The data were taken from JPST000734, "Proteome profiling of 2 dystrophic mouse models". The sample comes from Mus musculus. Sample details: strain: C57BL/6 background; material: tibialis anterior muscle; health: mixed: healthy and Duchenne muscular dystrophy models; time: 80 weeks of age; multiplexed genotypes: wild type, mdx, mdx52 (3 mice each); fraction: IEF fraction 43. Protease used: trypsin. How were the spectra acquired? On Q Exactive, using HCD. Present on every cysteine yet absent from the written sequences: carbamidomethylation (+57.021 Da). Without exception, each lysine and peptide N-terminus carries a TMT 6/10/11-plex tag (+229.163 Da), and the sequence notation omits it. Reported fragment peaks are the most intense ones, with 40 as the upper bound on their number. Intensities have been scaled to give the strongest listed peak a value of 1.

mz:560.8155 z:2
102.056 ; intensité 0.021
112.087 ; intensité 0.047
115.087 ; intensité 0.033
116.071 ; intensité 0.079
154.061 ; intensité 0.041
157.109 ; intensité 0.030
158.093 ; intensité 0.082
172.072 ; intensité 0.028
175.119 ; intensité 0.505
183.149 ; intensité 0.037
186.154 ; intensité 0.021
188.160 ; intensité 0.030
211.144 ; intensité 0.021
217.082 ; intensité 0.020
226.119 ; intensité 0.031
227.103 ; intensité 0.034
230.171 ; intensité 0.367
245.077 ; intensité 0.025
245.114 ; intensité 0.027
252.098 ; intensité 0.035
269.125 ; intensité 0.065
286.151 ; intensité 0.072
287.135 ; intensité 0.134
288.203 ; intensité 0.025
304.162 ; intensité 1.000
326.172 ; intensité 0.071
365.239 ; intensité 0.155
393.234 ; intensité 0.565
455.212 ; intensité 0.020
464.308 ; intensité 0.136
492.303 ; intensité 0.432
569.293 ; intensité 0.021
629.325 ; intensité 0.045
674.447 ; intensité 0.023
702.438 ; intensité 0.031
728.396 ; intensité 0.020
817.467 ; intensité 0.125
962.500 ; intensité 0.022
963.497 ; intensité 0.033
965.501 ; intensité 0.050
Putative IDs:
1) YVPLDER	0.98
Elemental formula: C48[13C]4H82N11[15N]O15
Precursor mass error: +3.3 ppm
Intensity explained: 87%
Bonds covered: 5 of 6
Protein match: Long-chain fatty acid transport protein 1 (Slc27a1, Q60714)
Interpreted peaks: 304.16 y(2), 393.23 b(1), 175.12 y(1), 492.30 b(2), 230.17 intact tag, 365.24 a(1), 464.31 a(2), 287.14 y(2)-NH3, 817.47 b(5), 158.09 y(1)-NH3, 286.15 y(2)-H2O, 326.17 PLD internal, 112.09 R-NH3 immonium, 629.33 y(5), 183.15 PL-CO internal, 702.44 b(4), 157.11 y(1)-H2O, 245.08 DE internal, 674.45 a(4), 211.14 PL internal, 102.06 E immonium, 455.21 PLDE internal, 728.40 y(6), 217.08 DE-CO internal